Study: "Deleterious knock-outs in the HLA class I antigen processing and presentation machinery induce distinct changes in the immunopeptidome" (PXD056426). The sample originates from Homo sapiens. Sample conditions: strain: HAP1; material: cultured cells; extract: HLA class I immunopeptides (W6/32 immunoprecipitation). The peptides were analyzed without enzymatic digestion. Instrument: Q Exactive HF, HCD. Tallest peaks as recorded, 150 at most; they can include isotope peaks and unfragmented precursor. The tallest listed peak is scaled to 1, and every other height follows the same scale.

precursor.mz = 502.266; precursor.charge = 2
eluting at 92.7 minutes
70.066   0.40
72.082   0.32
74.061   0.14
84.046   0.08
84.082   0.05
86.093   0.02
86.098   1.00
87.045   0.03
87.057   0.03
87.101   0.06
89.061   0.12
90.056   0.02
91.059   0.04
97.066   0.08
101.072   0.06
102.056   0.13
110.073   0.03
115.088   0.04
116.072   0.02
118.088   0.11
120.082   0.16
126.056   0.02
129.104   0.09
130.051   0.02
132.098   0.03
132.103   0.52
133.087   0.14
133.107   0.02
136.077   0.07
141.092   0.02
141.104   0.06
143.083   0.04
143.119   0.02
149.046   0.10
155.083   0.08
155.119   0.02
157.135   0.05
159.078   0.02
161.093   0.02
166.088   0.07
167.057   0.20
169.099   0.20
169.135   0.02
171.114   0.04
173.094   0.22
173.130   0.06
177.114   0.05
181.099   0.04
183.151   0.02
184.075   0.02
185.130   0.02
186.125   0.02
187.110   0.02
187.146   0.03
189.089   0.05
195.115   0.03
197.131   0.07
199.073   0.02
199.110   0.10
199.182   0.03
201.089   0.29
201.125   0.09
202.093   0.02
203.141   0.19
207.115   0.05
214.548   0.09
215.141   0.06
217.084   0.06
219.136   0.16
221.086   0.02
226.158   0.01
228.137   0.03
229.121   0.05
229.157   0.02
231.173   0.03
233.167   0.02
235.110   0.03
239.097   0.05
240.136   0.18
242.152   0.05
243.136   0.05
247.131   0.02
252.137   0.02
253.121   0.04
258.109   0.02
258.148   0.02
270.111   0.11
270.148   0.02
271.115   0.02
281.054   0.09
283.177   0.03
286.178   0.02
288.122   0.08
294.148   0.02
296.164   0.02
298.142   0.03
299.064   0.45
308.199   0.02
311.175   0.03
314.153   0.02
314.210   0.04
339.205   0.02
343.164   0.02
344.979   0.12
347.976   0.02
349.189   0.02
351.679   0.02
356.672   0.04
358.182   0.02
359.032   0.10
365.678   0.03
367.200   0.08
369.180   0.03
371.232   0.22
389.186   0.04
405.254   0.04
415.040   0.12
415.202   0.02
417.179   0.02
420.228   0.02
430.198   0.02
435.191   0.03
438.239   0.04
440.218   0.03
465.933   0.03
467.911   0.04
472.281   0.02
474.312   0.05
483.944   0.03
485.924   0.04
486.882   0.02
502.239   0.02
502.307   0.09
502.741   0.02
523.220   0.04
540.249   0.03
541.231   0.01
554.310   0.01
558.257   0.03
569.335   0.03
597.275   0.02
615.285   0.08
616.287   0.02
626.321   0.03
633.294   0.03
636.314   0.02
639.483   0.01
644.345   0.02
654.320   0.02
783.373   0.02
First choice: AESFPTPAAL
Confidence: 99%
Runners-up: none
Chemical formula: C46H70N10O15
Calculated mass: 1002.5022 Da
Bonds covered: 7 of 9
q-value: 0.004
Species: Homo sapiens
Order not fixed by the main ion series: A1-E2, P7-A8
Interpreted peaks:
ion	m/z
imm(P)	70.07
imm(T)	74.06
imm(E-H2O)	84.05
imm(L/I)	86.10
imm(L/I) iso1	87.10
imm(E)	102.06
imm(F)	120.08
y1	132.10
y1 iso1	133.11
a2	173.09
y2-H2O	185.13
b2	201.09
b2 iso1	202.09
y2	203.14
int PAA	240.14
int TPA-H2O	252.14
b3-H2O	270.11
int TPA	270.15
b3-H2O iso1	271.12
b3	288.12
int PTP	296.16
int PTPA	367.20
y4	371.23
b4-H2O	417.18
b4	435.19
int PTPAA	438.24
y5	472.28
y6	569.34
b6-H2O	615.29
b6-H2O iso1	616.29
b6	633.29
b8-H2O	783.37